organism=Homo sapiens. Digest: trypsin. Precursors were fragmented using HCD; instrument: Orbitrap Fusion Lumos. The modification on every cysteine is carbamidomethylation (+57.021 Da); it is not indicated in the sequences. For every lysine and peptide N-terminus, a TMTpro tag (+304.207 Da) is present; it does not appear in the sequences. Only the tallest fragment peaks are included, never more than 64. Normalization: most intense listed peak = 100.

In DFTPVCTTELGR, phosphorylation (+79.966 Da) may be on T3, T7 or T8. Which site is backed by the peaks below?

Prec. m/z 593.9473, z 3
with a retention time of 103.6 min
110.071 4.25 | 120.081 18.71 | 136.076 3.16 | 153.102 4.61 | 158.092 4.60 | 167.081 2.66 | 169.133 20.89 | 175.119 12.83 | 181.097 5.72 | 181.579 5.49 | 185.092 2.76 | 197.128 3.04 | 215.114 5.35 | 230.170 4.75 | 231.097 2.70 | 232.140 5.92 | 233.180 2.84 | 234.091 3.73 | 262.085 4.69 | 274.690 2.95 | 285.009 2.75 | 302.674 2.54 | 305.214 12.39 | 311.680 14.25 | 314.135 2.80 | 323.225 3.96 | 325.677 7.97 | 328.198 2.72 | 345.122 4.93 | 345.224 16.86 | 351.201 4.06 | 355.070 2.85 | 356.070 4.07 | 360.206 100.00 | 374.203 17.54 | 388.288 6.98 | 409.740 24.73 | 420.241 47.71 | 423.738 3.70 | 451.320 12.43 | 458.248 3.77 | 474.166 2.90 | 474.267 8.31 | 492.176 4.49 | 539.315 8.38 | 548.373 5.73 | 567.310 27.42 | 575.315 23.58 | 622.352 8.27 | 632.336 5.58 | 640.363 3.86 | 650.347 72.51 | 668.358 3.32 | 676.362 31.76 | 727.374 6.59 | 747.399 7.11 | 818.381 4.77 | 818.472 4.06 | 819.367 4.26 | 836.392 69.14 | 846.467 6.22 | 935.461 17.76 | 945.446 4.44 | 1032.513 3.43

A modification at T3 accounts for y6 at 676.362, y7 at 836.392 and y8 at 935.461, whereas one at T7 does not. Compatible with y5 at 575.315, y6 at 676.362 and y7 at 836.392: T3. Not compatible: T8. Position of the modification: T3. Written out: DFT(+79.97)PVCTTELGR.

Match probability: 99%
What each peak is: 175.119 -> y1 | 232.140 -> y2 | 345.224 -> y3 | 474.267 -> y4 | 575.315 -> y5 | 676.362 -> y6 | 836.392 -> y7 | 935.461 -> y8 | 1032.513 -> y9 | 420.241 -> b1 | 567.310 -> b2 | 158.092 -> y1-NH3 | 215.114 -> y2-NH3 | 328.198 -> y3-NH3 | 818.381 -> y7-H2O | 819.367 -> y7-NH3 | 650.347 -> b3-H3PO4 | 747.399 -> b4-H3PO4 | 846.467 -> b5-H3PO4 | 539.315 -> a2 | 169.133 -> internal-PV-CO | 197.128 -> internal-PV | 231.097 -> internal-TE | 234.091 -> internal-CT-CO | 262.085 -> internal-CT | 492.176 -> internal-CTTE | 120.081 -> Imm-F | 305.214 -> cleaved tag